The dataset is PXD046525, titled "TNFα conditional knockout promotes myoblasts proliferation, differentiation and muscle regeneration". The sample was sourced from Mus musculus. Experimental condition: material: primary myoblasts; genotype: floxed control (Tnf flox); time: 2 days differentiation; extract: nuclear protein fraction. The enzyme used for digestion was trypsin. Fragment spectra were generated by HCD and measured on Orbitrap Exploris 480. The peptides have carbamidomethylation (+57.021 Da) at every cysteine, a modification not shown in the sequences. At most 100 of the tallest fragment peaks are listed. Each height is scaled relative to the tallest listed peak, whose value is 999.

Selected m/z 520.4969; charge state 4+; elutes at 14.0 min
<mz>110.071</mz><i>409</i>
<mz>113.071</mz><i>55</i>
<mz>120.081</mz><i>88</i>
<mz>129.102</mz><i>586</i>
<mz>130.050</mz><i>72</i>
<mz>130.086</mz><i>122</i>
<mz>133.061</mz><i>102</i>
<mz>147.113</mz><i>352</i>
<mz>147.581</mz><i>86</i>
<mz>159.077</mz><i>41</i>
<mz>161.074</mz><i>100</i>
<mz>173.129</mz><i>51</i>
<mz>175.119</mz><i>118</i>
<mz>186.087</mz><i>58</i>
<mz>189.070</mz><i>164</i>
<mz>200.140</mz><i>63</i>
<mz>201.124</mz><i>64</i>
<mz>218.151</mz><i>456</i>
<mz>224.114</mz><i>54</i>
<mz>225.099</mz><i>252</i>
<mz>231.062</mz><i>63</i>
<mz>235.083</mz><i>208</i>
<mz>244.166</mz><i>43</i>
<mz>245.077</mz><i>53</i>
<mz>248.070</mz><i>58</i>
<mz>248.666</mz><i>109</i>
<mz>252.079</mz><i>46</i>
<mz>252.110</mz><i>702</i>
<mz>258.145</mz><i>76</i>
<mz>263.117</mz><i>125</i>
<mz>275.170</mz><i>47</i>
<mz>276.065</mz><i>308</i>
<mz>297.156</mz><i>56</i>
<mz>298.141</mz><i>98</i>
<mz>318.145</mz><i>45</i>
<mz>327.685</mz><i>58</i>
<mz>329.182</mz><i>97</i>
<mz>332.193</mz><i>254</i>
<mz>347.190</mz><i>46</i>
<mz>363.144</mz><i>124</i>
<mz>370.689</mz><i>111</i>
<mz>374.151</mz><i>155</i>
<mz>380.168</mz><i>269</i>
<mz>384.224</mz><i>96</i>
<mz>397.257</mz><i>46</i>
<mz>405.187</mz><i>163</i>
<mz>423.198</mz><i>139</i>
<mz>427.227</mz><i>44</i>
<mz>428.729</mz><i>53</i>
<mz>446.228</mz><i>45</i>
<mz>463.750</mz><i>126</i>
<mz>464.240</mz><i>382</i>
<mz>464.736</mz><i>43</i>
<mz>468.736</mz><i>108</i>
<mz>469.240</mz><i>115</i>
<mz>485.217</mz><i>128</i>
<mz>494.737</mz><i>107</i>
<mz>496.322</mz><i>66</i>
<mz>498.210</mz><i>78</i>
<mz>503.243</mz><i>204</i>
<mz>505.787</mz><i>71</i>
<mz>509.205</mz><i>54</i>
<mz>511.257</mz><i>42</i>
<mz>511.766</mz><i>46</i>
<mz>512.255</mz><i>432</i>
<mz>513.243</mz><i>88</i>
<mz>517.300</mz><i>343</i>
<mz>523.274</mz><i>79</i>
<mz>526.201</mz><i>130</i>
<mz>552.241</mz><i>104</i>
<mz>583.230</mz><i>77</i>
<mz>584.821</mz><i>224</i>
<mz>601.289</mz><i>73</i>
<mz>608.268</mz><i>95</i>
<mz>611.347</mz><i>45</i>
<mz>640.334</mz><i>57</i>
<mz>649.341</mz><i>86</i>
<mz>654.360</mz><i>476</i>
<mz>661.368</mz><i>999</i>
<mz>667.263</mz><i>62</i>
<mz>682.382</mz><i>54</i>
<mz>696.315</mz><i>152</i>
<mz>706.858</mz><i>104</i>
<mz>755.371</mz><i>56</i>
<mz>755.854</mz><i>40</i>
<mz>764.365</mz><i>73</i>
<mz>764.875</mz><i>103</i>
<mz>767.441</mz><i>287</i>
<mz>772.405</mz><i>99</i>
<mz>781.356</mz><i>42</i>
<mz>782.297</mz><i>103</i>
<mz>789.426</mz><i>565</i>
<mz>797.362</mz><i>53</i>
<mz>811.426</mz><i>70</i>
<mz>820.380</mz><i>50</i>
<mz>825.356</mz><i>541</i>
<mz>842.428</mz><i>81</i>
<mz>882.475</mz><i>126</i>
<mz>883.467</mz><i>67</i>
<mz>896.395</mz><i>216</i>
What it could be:
* HSPTEDDESAKAEADVHLK: 99%
Formula: C86H135N25O35 | Precursor error: +1.6 ppm | Matched intensity: 26% | Backbone bonds with an ion: 14 of 18 | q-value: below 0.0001 | From protein: Microtubule-associated protein 1B (Map1b, P14873) | Position in protein: 966-984 | Organism: Mus musculus | Neutral mass: 2077.958 Da
Annotation:
* 110.07 = imm H
* 129.10 = y1-H2O+
* 130.09 = y1-NH3+
* 147.11 = y1+
* 225.10 = b2+
* 248.67 = y4++
* 329.18 = int(KAE)
* 397.26 = y3+
* 405.19 = b4-H2O+
* 423.20 = b4+
* 496.32 = y4+
* 505.79 = y9++
* 526.20 = b10-H2O++
* 552.24 = b5+
* 584.82 = y11++
* 611.35 = y5+
* 640.33 = y12-H2O++
* 649.34 = y12++
* 667.26 = b6+
* 682.38 = y6+
* 706.86 = y13++
* 755.37 = y14-H2O++
* 755.85 = y14-NH3++
* 764.37 = y14++
* 782.30 = b7+
* 811.43 = y7+
* 820.38 = y15-NH3++
* 882.48 = y8+